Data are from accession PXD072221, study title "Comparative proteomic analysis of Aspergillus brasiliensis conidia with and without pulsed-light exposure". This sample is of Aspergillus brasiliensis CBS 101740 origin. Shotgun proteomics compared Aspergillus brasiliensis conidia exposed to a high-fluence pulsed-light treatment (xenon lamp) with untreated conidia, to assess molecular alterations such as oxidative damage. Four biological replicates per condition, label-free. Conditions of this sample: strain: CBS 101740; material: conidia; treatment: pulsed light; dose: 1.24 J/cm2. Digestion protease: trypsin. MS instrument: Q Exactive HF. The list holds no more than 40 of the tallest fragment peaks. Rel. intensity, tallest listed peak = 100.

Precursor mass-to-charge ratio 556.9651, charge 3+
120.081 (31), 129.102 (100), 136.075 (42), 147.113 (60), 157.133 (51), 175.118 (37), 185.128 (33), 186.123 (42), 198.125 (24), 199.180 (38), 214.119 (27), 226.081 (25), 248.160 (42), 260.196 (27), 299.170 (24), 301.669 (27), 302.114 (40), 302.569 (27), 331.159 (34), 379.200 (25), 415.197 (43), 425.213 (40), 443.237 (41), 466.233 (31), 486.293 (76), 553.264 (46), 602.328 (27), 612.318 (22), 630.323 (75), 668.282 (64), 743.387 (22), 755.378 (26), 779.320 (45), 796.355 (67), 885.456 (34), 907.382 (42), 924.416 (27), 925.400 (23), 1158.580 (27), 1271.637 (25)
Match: LANVIDEAKNDPELK (firm, 99%)
PTMs: none | Chemical formula: C72H121N19O26 | Calculated mass: 1667.8730 Da | Bond coverage: 6 of 14 | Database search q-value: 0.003 | Protein: Multifunctional fusion protein (ASPBRDRAFT_191233, A0A1L9V2C9) | Residues: 411-425 | Neutral mass: 1667.873 Da
Labelled peaks: y1-H2O at 129.10, y4 at 486.29, y1 at 147.11, a2 at 157.13, b2 at 185.13, y2 at 260.20, y11 at 1271.64, b3 at 299.17